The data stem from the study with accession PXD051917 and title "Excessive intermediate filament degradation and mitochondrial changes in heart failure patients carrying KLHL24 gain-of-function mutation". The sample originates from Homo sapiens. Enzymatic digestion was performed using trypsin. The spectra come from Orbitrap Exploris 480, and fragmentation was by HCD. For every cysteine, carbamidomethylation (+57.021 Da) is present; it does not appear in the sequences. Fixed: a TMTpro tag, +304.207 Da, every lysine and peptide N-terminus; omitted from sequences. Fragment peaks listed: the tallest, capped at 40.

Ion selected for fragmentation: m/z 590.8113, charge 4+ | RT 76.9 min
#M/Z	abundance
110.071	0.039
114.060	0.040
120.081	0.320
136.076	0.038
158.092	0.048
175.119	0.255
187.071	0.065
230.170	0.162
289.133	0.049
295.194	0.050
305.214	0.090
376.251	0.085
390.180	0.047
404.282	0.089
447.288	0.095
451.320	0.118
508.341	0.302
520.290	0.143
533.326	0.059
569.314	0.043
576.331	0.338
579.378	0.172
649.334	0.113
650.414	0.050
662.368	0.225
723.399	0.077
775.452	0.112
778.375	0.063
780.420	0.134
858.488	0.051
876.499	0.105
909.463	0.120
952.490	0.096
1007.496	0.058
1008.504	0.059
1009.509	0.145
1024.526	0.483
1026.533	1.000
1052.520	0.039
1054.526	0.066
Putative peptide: AAEFGEPTSEQTGTAAGK
Assignment confidence: confident
Alternatives: -
PTMs: only the fixed ones
Formula: C89[13C]14H164N22[15N]4O36
Matched intensity: 34%
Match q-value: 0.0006
Protein's organism: Homo sapiens
Stretches of unproven order: P7-T14
Ions assigned: 451.320 -> y1, 508.341 -> y2, 579.378 -> y3, 650.414 -> y4, 376.251 -> b1, 447.288 -> b2, 576.331 -> b3, 723.399 -> b4, 780.420 -> b5, 909.463 -> b6, 120.081 -> F immonium, 305.214 -> cleaved tag